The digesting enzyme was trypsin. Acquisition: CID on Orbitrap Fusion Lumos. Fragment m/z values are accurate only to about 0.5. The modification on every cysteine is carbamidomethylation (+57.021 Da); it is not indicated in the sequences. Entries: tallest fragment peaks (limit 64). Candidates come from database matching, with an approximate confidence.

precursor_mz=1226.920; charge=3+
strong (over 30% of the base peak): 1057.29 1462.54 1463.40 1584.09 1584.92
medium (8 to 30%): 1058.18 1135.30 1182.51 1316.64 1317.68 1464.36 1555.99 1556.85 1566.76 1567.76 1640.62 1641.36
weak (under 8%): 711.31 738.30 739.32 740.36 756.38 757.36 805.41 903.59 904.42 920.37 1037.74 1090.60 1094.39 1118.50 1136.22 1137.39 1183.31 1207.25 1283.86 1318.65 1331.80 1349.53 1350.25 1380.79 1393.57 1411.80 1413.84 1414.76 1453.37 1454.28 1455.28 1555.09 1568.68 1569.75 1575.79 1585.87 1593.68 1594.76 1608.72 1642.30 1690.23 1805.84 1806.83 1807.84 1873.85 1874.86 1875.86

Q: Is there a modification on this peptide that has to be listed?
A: None.

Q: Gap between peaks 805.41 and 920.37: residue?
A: They sit 114.96 apart, and that matches aspartate (D) (residue mass 115.03).

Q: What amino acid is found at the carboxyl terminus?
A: Lysine (K).

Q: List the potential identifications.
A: NGEVLGWPENQWRPPLPDNYPEGIDLETDEAK, 0.99

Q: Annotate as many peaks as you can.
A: 805.41 y7 | 920.37 y8 | 1090.60 y10 | 1316.64 y12 | 1593.68 y14 | 1805.84 y16 | 1057.29 y19²⁺ | 1135.30 y20²⁺ | 1413.84 y24²⁺ | 1462.54 y25²⁺ | 1584.09 y27²⁺ | 1640.62 y28²⁺ | 756.38 b7 | 1566.76 b13 | 1873.85 b16 | 1182.51 b20²⁺ | 738.30 b7-H2O | 739.32 b7-NH3 | 1393.57 b12-NH3 | 757.36 b7+i | 1317.68 y12+i | 1567.76 b13+i | 1806.83 y16+i | 1874.86 b16+i

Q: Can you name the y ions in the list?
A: y7, y8, y10, y12, y14, y16, y19, y20, y24, y25, y27 and y28.